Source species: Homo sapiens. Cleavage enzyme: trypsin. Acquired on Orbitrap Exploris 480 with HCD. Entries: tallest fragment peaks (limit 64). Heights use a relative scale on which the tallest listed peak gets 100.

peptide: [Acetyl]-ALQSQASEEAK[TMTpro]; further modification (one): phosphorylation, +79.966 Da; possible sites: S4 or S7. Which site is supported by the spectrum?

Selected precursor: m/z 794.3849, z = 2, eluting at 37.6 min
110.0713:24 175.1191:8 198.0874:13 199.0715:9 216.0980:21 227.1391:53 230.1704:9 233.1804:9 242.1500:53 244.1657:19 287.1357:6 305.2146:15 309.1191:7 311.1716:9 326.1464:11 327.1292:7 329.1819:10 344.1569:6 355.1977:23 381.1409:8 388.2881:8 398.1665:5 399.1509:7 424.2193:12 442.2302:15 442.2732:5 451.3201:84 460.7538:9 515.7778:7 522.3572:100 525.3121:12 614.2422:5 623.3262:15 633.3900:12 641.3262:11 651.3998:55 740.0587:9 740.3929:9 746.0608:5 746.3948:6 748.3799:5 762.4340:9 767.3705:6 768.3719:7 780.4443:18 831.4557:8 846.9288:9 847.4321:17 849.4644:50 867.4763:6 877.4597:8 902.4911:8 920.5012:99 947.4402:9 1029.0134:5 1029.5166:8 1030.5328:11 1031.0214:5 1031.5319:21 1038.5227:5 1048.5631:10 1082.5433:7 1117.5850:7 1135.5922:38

Site assignment: S7 ([Acetyl]-ALQSQAS[Phospho]EEAK[TMTpro]). Ion evidence (b4 at 442.2302, b6 at 641.3262 and y5 at 947.4402) fits S7, not S4.

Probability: 99%
Ions assigned: {"int(QS-18)": 198.0874, "int(QS)": 216.0980, "b2": 227.1391, "int(LQ)": 242.1500, "int(SQA)": 287.1357, "tag ion": 305.2146, "int(LQS-18)": 311.1716, "int(QSQ-18)": 326.1464, "int(LQS)": 329.1819, "int(QSQ)": 344.1569, "b3": 355.1977, "b4-18": 424.2193, "b4": 442.2302, "y1": 451.3201, "y6-98^2": 460.7538, "y2": 522.3572, "y3-18": 633.3900, "b6": 641.3262, "y3": 651.3998, "y4-18": 762.4340, "y4": 780.4443, "y5-98": 849.4644, "y6-98": 920.5012, "y5": 947.4402, "y7-98": 1048.5631, "y8-98": 1135.5922}